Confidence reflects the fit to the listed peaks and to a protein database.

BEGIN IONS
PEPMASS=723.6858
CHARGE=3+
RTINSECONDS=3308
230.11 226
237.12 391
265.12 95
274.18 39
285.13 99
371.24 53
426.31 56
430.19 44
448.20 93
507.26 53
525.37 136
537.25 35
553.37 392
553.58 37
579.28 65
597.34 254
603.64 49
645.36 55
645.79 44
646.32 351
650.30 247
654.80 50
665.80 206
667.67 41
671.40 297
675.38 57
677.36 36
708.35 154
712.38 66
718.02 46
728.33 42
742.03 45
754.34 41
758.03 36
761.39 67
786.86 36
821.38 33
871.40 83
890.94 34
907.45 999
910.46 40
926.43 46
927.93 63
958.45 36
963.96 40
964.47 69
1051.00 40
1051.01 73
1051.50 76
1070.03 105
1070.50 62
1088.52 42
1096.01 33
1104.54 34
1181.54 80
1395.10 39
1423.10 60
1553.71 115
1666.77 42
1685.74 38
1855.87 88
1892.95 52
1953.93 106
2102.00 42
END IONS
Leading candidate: EIPLYNQDLDENQPEPVR
Conf.: very likely
Molecular formula: C94H145N25O34 | Precursor error: -1.4 ppm | Intensity explained: 8% | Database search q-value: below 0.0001 | Organism: Cuniculiplasma divulgatum | Precursor neutral mass: 2168.036 Da | Residues the ladder does not order: E1-I2, P3-Y5, N6-Q13, P14-E15, V17-R18
Matched peaks: 274.18 is y2 | 371.24 is y3 | 597.34 is y5 | 1553.71 is y13 | 963.96 is y16^2 | 718.02 is precursor-NH3^3

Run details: In terms of species, the sample is from Cuniculiplasma divulgatum. Sample conditions: strain: S5 (JCM 30642T); material: cells; medium: modified DSMZ medium 88. Cleaved with trypsin.